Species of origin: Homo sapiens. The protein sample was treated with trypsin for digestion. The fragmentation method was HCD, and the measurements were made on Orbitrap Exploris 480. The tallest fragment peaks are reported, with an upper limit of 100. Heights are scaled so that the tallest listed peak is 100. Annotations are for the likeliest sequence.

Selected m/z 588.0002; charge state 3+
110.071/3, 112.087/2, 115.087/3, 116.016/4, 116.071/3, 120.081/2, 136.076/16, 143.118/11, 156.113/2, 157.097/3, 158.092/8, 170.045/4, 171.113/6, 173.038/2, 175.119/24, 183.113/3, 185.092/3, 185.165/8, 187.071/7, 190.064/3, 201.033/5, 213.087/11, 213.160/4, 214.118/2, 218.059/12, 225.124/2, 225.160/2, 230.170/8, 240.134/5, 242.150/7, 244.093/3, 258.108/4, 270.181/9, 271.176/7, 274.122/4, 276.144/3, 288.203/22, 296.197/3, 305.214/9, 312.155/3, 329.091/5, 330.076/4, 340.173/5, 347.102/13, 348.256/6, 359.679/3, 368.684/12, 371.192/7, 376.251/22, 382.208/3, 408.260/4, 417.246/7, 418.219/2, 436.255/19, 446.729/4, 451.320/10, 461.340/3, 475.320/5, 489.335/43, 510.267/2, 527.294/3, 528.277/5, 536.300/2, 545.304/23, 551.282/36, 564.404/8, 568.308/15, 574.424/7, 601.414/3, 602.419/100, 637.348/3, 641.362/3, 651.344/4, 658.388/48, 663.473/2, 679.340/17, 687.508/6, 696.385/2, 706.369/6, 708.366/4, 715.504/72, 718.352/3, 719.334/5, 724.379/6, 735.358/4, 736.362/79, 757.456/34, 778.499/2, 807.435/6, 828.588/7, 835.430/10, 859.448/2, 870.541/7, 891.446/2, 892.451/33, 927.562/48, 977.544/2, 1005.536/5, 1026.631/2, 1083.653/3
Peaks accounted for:
  175.119 y1 +R
  288.203 y2 +L
  417.246 y3 +E
  545.304 y4 +Q
  658.388 y5 +L
  757.456 y6 +V
  870.541 y7 +L
  927.562 y8 +G
  1026.631 y9 +V
  1083.653 y10 +G
  436.255 b1 +[+304.2071]-M
  551.282 b2 +D
  679.340 b3 +Q
  736.362 b4 +G
  835.430 b5 +V
  892.451 b6 +G
  1005.536 b7 +L
  158.092 y1-17
  271.176 y2-17
  527.294 y4-18
  528.277 y4-17
  641.362 y5-17
  718.352 b4-18
  719.334 b4-17
  408.260 a1
  651.344 a3
  708.366 a4
  807.435 a5
  977.544 a7
  143.118 internal-GL-28
  157.097 internal-GV
  171.113 internal-GL
  185.165 internal-LV-28
  213.160 internal-LV
  214.118 internal-GVG
  242.150 internal-LQ
  244.093 internal-DQ
  258.108 internal-QE
  270.181 internal-VGL
  371.192 internal-LQE
  112.087 Imm-R-17
  305.214 whole tag
Peptide: [+304.2071]-MDQGVGLVLQELR (secure)
Modified residues: a TMTpro tag on the N-terminus
Formula: C70[13C]7H133N19[15N]2O23S
Calculated monoisotopic mass: 1760.9779 Da
Residues the ladder does not order: none